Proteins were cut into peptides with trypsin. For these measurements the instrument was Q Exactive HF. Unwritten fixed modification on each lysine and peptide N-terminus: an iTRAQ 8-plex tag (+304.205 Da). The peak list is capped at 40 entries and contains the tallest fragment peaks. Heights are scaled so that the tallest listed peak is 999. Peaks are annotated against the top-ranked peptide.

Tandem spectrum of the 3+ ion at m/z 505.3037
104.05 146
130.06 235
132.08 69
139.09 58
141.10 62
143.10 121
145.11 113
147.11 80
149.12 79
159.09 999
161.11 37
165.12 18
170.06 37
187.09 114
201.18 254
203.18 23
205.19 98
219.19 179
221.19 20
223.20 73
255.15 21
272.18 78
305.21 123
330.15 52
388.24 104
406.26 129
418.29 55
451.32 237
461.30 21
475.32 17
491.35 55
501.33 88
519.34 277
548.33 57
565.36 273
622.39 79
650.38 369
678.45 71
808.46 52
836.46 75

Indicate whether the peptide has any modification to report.
Negative.

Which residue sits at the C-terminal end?
Lysine, written K.

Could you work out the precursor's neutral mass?
It comes to 1512.889 Da, via (m/z − 1.00728) × 3.

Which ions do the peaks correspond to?
immonium M at 104.05; immonium W at 159.09; tag ion at 305.21; b1 at 406.26; y1 at 451.32; a2 at 491.35; b2-H2O at 501.33; b2 at 519.34; y2-NH3 at 548.33; y2 at 565.36; a3 at 622.39; b3 at 650.38; a4 at 808.46; b4 at 836.46

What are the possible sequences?
  TLMWINK [near certain]

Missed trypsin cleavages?
None present.

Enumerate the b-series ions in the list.
b1, b2, b3 and b4.

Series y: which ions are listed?
y1 and y2.

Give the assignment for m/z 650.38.
The ion at m/z 650.38 is b3, corresponding to the first 3 residues (TLM), charge 1+.